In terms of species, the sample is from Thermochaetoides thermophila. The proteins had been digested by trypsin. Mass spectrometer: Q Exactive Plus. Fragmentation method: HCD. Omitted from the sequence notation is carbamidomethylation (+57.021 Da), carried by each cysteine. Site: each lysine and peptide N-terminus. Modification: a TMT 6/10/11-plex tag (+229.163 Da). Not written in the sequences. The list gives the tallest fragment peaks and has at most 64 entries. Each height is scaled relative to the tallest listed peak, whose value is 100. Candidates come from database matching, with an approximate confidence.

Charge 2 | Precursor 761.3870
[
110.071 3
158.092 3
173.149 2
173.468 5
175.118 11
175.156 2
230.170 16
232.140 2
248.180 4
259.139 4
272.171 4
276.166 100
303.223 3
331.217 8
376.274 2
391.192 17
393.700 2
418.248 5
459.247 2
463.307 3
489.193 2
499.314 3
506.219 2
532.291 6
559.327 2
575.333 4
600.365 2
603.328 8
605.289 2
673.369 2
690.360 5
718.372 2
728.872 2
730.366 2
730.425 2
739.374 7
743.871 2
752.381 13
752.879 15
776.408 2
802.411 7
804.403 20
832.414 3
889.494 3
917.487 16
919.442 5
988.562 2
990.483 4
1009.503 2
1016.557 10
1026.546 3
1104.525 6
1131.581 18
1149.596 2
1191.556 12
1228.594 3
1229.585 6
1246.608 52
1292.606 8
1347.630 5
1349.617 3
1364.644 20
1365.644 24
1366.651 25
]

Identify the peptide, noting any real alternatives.
TSNASNLVDDTR, 99%

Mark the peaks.
175.118 → y1 +R
276.166 → y2 +T
391.192 → y3 +D
506.219 → y4 +D
605.289 → y5 +V
718.372 → y6 +L
832.414 → y7 +N
919.442 → y8 +S
990.483 → y9 +A
1104.525 → y10 +N
1191.556 → y11 +S
331.217 → b1 +T
418.248 → b2 +S
532.291 → b3 +N
603.328 → b4 +A
690.360 → b5 +S
804.403 → b6 +N
917.487 → b7 +L
1016.557 → b8 +V
1131.581 → b9 +D
1246.608 → b10 +D
158.092 → y1-NH3
259.139 → y2-NH3
489.193 → y4-NH3
1228.594 → b10-H2O
1229.585 → b10-NH3
303.223 → a1
575.333 → a4
776.408 → a6
889.494 → a7
988.562 → a8
752.381 → precursor-H2O(2+)
752.879 → precursor-NH3(2+)
230.170 → whole tag

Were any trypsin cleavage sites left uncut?
No missed sites.